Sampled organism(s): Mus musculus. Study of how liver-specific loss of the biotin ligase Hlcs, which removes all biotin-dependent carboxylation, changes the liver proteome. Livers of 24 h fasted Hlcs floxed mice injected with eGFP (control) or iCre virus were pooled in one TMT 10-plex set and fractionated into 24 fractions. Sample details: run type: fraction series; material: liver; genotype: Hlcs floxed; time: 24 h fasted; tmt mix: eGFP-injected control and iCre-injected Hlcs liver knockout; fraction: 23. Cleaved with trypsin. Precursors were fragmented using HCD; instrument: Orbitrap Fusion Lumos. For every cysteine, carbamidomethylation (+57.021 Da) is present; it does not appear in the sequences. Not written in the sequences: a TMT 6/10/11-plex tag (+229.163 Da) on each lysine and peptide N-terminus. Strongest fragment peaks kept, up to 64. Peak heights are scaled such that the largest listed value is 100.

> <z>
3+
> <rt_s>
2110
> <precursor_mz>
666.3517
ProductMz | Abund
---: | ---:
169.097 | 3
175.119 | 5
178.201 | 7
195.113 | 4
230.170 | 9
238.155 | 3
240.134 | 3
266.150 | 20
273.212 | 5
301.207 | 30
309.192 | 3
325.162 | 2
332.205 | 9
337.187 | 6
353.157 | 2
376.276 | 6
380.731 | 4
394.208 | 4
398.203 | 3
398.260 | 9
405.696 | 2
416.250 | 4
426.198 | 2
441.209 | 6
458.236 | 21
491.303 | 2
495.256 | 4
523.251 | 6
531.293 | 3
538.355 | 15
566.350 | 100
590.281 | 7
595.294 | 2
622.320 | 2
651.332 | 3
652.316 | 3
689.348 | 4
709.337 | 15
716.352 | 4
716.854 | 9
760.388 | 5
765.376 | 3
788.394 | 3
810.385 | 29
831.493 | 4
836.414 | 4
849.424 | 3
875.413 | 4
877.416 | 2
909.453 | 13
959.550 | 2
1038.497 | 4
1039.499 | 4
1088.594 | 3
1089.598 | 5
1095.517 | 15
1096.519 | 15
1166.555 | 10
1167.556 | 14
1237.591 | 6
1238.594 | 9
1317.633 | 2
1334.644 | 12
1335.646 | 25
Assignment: APPAPPAAGEVTGGHPGER 99%
Formula: C84[13C]4H138N25[15N]O27
Share of listed intensity explained: 75%
Bond coverage: 15 of 18
From protein: Inner nuclear membrane protein Man1 (Lemd3, Q9WU40)
Position in protein: 172-190
Species: Mus musculus
Neutral mass: 1996.033 Da
Residues whose order the peaks leave open: P3-A4, P16-E18
Marked peaks:
m/z 175.119: y1
m/z 458.236: y4
m/z 595.294: y5
m/z 652.316: y6
m/z 709.337: y7
m/z 810.385: y8
m/z 405.696: y8^2
m/z 909.453: y9
m/z 1038.497: y10
m/z 1095.517: y11
m/z 1166.555: y12
m/z 1237.591: y13
m/z 1334.644: y14
m/z 716.352: y15^2
m/z 301.207: b1
m/z 398.260: b2
m/z 566.350: b4
m/z 831.493: b7
m/z 959.550: b9
m/z 1088.594: b10
m/z 441.209: y4-17
m/z 273.212: a1
m/z 538.355: a4
m/z 169.097: internal PA
m/z 195.113: internal PP
m/z 240.134: internal PAA
m/z 266.150: internal PPA
m/z 337.187: internal APPA
m/z 353.157: internal TGGH
m/z 394.208: internal PPAAG
m/z 426.198: internal PAAGE
m/z 523.251: internal PPAAGE
m/z 531.293: internal PPAPPA
m/z 230.170: cleaved tag
m/z 1039.499: y10 iso1
m/z 1096.519: y11 iso1
m/z 1167.556: y12 iso1